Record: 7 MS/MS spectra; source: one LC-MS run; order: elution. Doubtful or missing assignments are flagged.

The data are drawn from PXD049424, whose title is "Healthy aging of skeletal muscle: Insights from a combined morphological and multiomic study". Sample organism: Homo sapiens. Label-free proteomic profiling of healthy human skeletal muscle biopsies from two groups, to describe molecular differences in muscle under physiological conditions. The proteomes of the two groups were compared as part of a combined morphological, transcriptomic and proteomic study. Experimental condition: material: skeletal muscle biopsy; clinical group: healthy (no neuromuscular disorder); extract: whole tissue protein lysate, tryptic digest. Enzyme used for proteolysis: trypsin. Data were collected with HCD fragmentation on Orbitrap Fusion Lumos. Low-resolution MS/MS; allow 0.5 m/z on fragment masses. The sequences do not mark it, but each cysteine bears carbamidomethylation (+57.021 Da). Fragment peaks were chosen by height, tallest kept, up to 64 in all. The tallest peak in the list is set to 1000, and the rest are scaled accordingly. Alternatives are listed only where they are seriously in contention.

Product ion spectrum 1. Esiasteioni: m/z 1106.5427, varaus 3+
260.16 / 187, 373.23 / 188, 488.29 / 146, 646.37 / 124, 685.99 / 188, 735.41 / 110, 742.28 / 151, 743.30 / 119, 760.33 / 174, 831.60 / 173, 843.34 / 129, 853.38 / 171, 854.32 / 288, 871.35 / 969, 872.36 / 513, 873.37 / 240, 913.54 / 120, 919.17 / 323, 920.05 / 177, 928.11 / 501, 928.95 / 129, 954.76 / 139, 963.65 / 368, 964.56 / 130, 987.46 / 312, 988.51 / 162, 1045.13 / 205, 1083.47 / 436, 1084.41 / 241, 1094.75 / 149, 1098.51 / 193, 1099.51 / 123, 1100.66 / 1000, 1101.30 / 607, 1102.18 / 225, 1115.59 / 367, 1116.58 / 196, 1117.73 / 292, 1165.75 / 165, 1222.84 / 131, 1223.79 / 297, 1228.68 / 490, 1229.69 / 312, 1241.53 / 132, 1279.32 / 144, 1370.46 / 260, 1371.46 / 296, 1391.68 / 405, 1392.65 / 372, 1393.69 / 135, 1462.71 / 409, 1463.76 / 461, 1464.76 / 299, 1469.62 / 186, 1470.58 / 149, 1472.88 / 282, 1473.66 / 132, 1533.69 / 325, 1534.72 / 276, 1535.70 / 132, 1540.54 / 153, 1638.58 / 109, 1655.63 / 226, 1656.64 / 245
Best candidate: QREEQAEPDGTEVADKAAYLQNLNSADLLK picked at isotope +1, probability 50%; else QREEQAEPDGTEVADKAAYLQN(deam)LNSADLLK, probability 25%; else QREEQAEPDGTEVADKAAYLQ(deam)NLNSADLLK, probability 10%
Marked peaks under the best match:
m/z 260.16: y2
m/z 373.23: y3
m/z 488.29: y4
m/z 646.37: y6
m/z 760.33: y7
m/z 987.46: y9
m/z 1115.59: y10
m/z 1228.68: y11
m/z 1391.68: y12
m/z 1462.71: y13
m/z 1533.69: y14
m/z 831.60: y15++
m/z 1117.73: y21++
m/z 1223.79: y23++
m/z 742.28: b6
m/z 871.35: b7
m/z 1083.47: b9
m/z 1241.53: b11
m/z 1370.46: b12
m/z 685.99: b12++
m/z 1469.62: b13
m/z 735.41: b13++
m/z 1540.54: b14
m/z 1655.63: b15
m/z 928.11: b17++
m/z 963.65: b18++
m/z 1045.13: b19++
m/z 1101.30: b20++
m/z 1165.75: b21++
m/z 1222.84: b22++
m/z 1472.88: b27++
m/z 1098.51: y10-NH3
m/z 854.32: b7-NH3
m/z 1463.76: b27-H2O++
m/z 843.34: a7
m/z 1279.32: b23++ or y24-H2O++
m/z 872.36: b7 iso1
m/z 988.51: y9 iso1
m/z 1084.41: b9 iso1
m/z 1099.51: y10-NH3 iso1
m/z 1116.58: y10 iso1
m/z 1229.69: y11 iso1
m/z 1392.65: y12 iso1
m/z 1470.58: b13 iso1
m/z 1534.72: y14 iso1
m/z 1656.64: b15 iso1

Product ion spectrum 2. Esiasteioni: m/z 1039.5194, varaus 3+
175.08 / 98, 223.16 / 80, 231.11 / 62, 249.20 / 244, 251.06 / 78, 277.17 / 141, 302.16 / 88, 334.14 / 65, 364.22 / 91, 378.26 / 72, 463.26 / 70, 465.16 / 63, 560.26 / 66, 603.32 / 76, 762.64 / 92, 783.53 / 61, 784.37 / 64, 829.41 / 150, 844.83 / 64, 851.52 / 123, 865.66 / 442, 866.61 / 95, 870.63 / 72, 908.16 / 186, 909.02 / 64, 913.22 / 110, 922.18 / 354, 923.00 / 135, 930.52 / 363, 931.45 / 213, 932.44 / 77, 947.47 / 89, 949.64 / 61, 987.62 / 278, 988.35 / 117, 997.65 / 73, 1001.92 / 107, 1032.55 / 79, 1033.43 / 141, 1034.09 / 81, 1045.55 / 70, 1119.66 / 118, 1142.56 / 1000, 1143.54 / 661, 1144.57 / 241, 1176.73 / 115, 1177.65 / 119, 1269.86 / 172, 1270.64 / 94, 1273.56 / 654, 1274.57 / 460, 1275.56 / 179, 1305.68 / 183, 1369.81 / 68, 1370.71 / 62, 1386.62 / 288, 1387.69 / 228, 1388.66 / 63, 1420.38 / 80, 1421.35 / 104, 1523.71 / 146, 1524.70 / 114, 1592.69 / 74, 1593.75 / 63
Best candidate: LYTEAWDKDKTQ(deam)IHIMPDTPEIMLAR, probability 70%; else LYTEAWDKDKTQIHIMPDTPEIMLAR picked at isotope +1, probability 5%
Marked peaks under the best match:
m/z 175.08: y1
m/z 603.32: y5
m/z 302.16: y5++
m/z 829.41: y7
m/z 930.52: y8
m/z 1045.55: y9
m/z 1142.56: y10
m/z 1273.56: y11
m/z 1386.62: y12
m/z 1523.71: y13
m/z 762.64: y13++
m/z 1119.66: y19++
m/z 1269.86: y21++
m/z 947.47: y24+++
m/z 1001.92: y25+++
m/z 277.17: b2
m/z 378.26: b3
m/z 1593.75: b13
m/z 865.66: b14++
m/z 922.18: b15++
m/z 988.35: b16++
m/z 560.26: b5-H2O
m/z 249.20: a2
m/z 1033.43: prec-H2O+++
m/z 931.45: y8 iso1
m/z 1143.54: y10 iso1
m/z 1274.57: y11 iso1
m/z 1387.69: y12 iso1
m/z 1524.70: y13 iso1

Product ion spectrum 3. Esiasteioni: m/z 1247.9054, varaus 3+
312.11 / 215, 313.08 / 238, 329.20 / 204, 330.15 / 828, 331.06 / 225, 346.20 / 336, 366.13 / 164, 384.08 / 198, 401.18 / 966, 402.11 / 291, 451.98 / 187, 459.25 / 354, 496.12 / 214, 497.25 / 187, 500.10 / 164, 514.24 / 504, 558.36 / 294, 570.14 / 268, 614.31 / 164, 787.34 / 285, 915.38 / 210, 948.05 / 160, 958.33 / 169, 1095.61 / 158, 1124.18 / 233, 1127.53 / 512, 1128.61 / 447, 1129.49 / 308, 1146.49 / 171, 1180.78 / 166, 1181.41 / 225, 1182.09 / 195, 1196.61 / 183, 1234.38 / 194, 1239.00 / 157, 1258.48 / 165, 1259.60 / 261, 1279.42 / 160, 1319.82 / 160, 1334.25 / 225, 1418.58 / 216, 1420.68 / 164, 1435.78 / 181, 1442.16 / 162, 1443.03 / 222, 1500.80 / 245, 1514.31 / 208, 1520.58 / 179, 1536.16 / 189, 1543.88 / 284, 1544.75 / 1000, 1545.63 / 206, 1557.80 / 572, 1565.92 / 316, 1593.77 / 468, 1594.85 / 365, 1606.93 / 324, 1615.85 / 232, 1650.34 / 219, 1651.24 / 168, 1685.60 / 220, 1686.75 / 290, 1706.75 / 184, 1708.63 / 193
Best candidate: NSQALVSDMDYRNYLHQWTCMPDQNDVIQAK picked at isotope +1, probability 70%; else NSQALVSDMDYRN(deam)YLHQWTCMPDQNDVIQAK, probability 15%; else NSQALVSDMDYRNYLHQ(deam)WTCMPDQNDVIQAK, probability 5%
Marked peaks under the best match:
m/z 346.20: y3
m/z 459.25: y4
m/z 558.36: y5
m/z 915.38: y8
m/z 1127.53: y10
m/z 1258.48: y11
m/z 1418.58: y12
m/z 1124.18: y18++
m/z 1181.41: y19++
m/z 1706.75: y28++
m/z 330.15: b3
m/z 401.18: b4
m/z 514.24: b5
m/z 329.20: y3-NH3
m/z 312.11: b3-H2O
m/z 313.08: b3-NH3
m/z 384.08: b4-NH3
m/z 787.34: y7 or a8
m/z 402.11: b4 iso1
m/z 1128.61: y10 iso1

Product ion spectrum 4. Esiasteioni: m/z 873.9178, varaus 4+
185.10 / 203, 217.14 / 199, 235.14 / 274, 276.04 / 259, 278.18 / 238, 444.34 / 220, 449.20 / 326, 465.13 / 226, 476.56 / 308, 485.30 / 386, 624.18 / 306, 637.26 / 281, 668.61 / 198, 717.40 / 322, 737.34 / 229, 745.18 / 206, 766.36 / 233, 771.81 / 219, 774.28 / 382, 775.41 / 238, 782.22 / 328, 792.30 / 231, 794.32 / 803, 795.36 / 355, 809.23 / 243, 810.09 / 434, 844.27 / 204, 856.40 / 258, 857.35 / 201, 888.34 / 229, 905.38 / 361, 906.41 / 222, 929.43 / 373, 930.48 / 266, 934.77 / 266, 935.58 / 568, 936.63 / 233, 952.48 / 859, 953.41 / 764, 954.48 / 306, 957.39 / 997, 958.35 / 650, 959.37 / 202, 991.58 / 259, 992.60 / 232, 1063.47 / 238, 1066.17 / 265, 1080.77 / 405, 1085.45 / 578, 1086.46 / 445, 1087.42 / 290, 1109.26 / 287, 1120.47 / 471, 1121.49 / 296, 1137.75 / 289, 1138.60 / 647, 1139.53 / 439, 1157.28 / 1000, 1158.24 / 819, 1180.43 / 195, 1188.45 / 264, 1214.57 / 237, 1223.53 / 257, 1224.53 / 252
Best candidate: FR(cit)CPETLFQPSFIGMESAGIHETTYNSIMK, probability 30%
Marked peaks:
m/z 278.18: y2
m/z 856.40: y7
m/z 957.39: y8
m/z 1223.53: y10
m/z 991.58: y18++
m/z 1157.28: y21++
m/z 771.81: y21+++
m/z 465.13: b3
m/z 792.30: b6
m/z 905.38: b7
m/z 1180.43: b9
m/z 737.34: y6-H2O
m/z 774.28: b6-H2O
m/z 888.34: b7-NH3
m/z 934.77: y17++ or y25+++
m/z 775.41: b6-H2O iso1
m/z 958.35: y8 iso1

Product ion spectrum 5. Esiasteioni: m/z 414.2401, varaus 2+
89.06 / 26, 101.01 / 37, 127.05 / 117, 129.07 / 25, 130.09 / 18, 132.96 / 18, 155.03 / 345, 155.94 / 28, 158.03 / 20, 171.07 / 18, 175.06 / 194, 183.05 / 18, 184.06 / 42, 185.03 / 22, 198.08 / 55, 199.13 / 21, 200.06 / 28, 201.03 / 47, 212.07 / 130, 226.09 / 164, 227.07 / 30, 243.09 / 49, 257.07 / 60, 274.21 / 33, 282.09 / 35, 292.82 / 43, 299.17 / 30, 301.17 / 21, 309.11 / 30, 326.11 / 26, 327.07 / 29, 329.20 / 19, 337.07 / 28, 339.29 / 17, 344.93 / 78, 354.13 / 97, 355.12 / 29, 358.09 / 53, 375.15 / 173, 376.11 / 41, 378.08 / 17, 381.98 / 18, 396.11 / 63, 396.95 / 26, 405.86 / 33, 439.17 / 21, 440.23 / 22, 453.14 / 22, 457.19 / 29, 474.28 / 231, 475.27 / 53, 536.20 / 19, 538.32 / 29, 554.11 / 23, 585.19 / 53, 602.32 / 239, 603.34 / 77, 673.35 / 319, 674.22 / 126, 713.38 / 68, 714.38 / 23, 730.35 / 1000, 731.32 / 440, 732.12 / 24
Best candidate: PGAQVTVR, probability 99%
Theoretical neutral mass: 826.4661 Da
Marked peaks:
m/z 175.06: y1
m/z 274.21: y2
m/z 375.15: y3
m/z 474.28: y4
m/z 602.32: y5
m/z 673.35: y6
m/z 730.35: y7
m/z 155.03: b2
m/z 226.09: b3
m/z 354.13: b4
m/z 453.14: b5
m/z 257.07: y2-NH3
m/z 457.19: y4-NH3
m/z 713.38: y7-NH3
m/z 536.20: b6-H2O
m/z 127.05: a2
m/z 198.08: a3
m/z 326.11: a4
m/z 355.12: b4 iso1
m/z 376.11: y3 iso1
m/z 475.27: y4 iso1
m/z 603.34: y5 iso1
m/z 674.22: y6 iso1
m/z 714.38: y7-NH3 iso1
m/z 731.32: y7 iso1

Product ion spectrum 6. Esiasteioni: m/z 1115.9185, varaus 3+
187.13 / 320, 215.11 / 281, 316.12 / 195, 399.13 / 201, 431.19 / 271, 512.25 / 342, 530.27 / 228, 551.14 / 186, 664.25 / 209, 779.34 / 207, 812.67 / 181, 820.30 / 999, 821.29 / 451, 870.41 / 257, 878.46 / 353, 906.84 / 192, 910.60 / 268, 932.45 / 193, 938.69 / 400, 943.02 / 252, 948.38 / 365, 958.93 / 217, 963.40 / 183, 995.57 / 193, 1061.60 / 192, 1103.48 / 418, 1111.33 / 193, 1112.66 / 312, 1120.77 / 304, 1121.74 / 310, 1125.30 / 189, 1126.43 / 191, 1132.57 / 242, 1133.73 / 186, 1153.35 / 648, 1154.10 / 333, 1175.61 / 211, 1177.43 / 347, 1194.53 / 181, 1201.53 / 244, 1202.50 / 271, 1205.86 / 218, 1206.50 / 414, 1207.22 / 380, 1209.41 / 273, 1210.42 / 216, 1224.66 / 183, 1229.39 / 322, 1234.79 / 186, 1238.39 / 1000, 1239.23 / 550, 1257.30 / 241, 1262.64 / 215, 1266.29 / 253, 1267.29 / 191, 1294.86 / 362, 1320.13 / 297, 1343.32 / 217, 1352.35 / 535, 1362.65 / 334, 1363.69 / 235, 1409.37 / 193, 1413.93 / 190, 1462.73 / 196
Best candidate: none found

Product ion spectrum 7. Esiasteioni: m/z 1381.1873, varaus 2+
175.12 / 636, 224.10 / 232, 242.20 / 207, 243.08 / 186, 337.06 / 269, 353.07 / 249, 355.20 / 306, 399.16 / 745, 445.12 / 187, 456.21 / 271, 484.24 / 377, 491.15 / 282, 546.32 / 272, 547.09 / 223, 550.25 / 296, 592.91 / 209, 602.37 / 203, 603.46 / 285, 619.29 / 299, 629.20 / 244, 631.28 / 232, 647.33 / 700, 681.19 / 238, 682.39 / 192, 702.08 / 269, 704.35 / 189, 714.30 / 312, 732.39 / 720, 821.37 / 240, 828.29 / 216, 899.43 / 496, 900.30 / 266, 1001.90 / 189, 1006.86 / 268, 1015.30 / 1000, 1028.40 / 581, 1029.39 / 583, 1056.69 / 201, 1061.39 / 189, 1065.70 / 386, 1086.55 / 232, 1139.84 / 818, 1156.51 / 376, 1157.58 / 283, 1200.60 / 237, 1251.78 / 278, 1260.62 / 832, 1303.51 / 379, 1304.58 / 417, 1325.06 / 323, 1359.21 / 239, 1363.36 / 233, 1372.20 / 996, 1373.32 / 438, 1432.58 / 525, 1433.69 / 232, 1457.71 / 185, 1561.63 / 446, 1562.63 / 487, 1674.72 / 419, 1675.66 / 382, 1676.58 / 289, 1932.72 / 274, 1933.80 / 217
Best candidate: IKIEFTPEQ(deam)IEEFKEAFMLFDR, probability 30%; else IKIEFTPEQIEEFKEAFMLFDR picked at isotope +1, probability 10%
Marked peaks under the best match:
m/z 175.12: y1
m/z 550.25: y4
m/z 681.19: y5
m/z 828.29: y6
m/z 899.43: y7
m/z 1028.40: y8
m/z 1156.51: y9
m/z 1303.51: y10
m/z 1432.58: y11
m/z 1561.63: y12
m/z 1674.72: y13
m/z 1932.72: y15
m/z 1015.30: y16++
m/z 1139.84: y18++
m/z 1260.62: y20++
m/z 1325.06: y21++
m/z 242.20: b2
m/z 355.20: b3
m/z 484.24: b4
m/z 631.28: b5
m/z 732.39: b6
m/z 1200.60: b10
m/z 1251.78: y20-H2O++
m/z 224.10: b2-H2O
m/z 337.06: b3-H2O
m/z 714.30: b6-H2O
m/z 456.21: a4
m/z 603.46: a5
m/z 704.35: a6
m/z 1372.20: prec-H2O++
m/z 900.30: y7 iso1
m/z 1157.58: y9 iso1
m/z 1433.69: y11 iso1
m/z 1562.63: y12 iso1
m/z 1675.66: y13 iso1
m/z 1933.80: y15 iso1